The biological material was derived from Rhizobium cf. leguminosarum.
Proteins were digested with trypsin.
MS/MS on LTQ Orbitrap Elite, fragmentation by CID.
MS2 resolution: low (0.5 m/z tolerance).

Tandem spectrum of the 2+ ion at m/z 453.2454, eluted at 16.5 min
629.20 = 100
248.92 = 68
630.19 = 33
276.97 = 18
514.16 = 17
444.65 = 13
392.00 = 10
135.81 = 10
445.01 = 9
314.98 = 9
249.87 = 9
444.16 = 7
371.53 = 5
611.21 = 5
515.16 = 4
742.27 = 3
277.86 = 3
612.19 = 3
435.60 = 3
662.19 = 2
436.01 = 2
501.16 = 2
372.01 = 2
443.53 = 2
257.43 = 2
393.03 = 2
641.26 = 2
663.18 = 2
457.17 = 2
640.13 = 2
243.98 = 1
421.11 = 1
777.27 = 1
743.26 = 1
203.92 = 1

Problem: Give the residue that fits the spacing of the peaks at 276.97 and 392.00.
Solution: The match is aspartate (D): gap 115.03, residue mass 115.03.

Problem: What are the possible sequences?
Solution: YIDGGRPK (almost certain, 99%)

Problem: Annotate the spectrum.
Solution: {"a2": 248.92, "b2": 276.97, "y6²⁺": 314.98, "b3": 392.00, "b3 isotope": 393.03, "p-H2O²⁺": 444.16, "p-NH3²⁺": 445.01, "y5": 514.16, "y5 isotope": 515.16, "y6-H2O": 611.21, "y6": 629.20, "y6 isotope": 630.19, "b6": 662.19}

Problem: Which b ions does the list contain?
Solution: b2, b3 and b6.

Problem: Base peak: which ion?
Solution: The peak at m/z 629.20 is assigned to y6, which represents the last 6 residues (DGGRPK), charge 1+.